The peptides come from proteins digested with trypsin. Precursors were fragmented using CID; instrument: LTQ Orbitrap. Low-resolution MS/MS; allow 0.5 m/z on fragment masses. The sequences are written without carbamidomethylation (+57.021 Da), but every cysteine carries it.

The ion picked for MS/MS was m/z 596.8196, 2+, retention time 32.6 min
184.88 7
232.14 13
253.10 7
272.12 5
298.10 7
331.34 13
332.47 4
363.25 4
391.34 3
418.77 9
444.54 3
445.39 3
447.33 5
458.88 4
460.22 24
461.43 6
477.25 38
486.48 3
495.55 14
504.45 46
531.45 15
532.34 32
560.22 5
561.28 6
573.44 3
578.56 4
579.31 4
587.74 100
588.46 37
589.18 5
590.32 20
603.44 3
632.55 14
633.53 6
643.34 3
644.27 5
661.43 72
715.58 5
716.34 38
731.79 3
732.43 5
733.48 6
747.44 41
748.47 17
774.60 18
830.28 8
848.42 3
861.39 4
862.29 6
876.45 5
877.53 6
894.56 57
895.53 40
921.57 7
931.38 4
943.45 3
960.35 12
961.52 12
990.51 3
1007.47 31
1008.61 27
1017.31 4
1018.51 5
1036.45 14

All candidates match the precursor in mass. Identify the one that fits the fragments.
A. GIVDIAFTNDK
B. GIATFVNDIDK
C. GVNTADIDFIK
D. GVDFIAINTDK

D; GVDFIAINTDK.

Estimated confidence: good, 90%
Competing matches: AIIFDTAEVGR at M+1 (speculative, 5%)
Explained peaks (first sequence):
* 363.25 = y3
* 477.25 = y4
* 590.32 = y5
* 661.43 = y6
* 331.34 = y6++
* 774.60 = y7
* 921.57 = y8
* 1036.45 = y9
* 272.12 = b3
* 532.34 = b5
* 603.44 = b6
* 716.34 = b7
* 830.28 = b8
* 931.38 = b9
* 460.22 = y4-NH3
* 643.34 = y6-H2O
* 644.27 = y6-NH3
* 391.34 = a4
* 587.74 = precursor-H2O++